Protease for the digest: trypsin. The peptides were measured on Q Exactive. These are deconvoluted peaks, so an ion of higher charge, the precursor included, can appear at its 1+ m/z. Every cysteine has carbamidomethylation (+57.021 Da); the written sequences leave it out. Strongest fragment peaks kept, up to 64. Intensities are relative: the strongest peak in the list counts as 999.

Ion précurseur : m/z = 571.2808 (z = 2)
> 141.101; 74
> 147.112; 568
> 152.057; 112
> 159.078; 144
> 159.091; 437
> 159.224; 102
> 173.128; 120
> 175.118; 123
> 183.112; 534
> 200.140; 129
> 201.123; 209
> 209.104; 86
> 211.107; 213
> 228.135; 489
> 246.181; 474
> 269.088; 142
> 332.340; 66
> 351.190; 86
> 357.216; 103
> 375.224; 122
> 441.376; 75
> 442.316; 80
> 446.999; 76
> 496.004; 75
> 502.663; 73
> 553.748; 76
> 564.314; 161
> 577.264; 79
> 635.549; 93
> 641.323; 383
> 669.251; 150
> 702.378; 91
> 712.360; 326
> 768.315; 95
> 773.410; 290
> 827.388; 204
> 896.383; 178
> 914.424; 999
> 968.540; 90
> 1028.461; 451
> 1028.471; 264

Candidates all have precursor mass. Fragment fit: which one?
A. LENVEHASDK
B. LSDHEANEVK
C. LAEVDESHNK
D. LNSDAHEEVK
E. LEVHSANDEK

The answer is D, LNSDAHEEVK. Ion matches (b and y): 2 for A, 6 for B, 2 for C, 10 for D and 2 for E.

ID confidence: probable
Annotated peaks: 147.11 -> y1; 246.18 -> y2; 375.22 -> y3; 641.32 -> y5; 712.36 -> y6; 827.39 -> y7; 914.42 -> y8; 1028.46 -> y9; 228.14 -> b2; 896.38 -> b8; 357.22 -> y3-H2O; 211.11 -> b2-NH3; 200.14 -> a2; 209.10 -> int AH